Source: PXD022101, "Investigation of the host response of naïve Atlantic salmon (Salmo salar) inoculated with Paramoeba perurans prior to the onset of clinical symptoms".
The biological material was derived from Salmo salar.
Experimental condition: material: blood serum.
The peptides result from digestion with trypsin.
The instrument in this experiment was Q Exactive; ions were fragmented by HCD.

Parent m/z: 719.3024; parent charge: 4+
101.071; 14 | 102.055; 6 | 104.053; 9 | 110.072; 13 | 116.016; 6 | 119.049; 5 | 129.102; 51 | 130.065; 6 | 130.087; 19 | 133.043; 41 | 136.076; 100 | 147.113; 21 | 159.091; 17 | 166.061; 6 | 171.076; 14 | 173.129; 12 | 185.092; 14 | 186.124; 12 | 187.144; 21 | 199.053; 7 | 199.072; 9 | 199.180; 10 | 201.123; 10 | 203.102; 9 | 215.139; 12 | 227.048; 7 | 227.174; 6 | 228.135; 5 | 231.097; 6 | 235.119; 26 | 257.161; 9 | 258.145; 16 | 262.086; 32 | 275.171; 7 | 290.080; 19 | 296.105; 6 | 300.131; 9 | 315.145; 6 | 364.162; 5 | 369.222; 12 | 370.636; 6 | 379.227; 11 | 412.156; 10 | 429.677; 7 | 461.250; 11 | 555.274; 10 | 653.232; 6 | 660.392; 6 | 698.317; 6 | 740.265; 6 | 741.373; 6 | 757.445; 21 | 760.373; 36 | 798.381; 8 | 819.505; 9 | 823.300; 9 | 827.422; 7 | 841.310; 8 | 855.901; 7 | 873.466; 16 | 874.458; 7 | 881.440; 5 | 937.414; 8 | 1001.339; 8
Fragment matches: immonium Q at 101.07, immonium E at 102.06, immonium M at 104.05, immonium H at 110.07, y1-H2O at 129.10, y1-NH3 at 130.09, a1 at 133.04, immonium Y at 136.08, y1 at 147.11, immonium W at 159.09, internal GK at 186.12, internal PH at 235.12, y2-H2O at 257.16, y2-NH3 at 258.15, a2 at 262.09, y2 at 275.17, b2 at 290.08, internal GNQ at 300.13, internal QW at 315.15, internal EPH at 364.16, b6++ at 370.64, b7-H2O++ at 412.16, y3 at 461.25, b5 at 653.23, b6 at 740.27, y6 at 760.37, y13++ at 798.38, b7-H2O at 823.30, b7 at 841.31, y14++ at 855.90, y7 at 873.47, y15++ at 937.41, b8 at 1001.34
Peptide: C(cam)EPHESTC(cam)YDDGKMYQIGNQWQK [95%]; C(cam)EPHESTC(cam)YDEGKMYQVGNQWQK [5%]
Modifications: carbamidomethylation on C1 and carbamidomethylation on C8; Calculated mass: 2873.1843 Da; Mass error: -1.3 ppm; Matched intensity: 67%; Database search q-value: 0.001; Observed mass: 2873.180 Da; Order not shown by the fragments: C1-E2, P3-E5, D11-Q16, G18-Q20